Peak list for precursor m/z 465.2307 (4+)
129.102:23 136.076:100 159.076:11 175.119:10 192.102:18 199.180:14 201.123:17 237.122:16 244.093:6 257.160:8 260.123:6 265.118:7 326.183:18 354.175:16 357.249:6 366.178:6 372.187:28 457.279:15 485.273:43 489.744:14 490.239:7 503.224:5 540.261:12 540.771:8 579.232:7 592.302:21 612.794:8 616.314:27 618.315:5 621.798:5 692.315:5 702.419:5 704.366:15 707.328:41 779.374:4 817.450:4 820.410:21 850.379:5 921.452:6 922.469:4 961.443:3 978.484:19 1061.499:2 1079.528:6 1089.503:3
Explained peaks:
592.302 y_4+
707.328 y_5+
820.410 y_6+
921.452 y_7+
978.484 y_8+
489.744 y_8++
1079.528 y_9+
540.261 y_9++
621.798 y_10++
257.160 b_3+
372.187 b_4+
485.273 b_5+
616.314 b_6+
779.374 b_7+
129.102 y_1-H2O+
961.443 y_8-NH3+
612.794 y_10-H2O++
457.279 a_5+
159.076 internal-TG
237.122 internal-YT-CO
244.093 internal-GAD
260.123 internal-TGT
265.118 internal-YT
136.076 immonium Y
Best candidate: KGADIMYTGTLDCWRK (confidence 99%)
Mods: none; Mass error: +1.3 ppm; Share of listed intensity explained: 72%; Backbone bonds with an ion: 10 of 15; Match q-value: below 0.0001; Source protein: ADP/ATP translocase 1 (Slc25a4, P48962); Residues: 245-260; Observed mass: 1856.894 Da

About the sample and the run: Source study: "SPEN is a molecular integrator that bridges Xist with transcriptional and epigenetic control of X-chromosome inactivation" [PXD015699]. Sampled organism(s): Mus musculus. Experimental condition: material: nuclear extract; extract: GFP-trap immunoprecipitate. The proteins had been digested by trypsin. How were the spectra acquired? On Q Exactive HF-X, using HCD.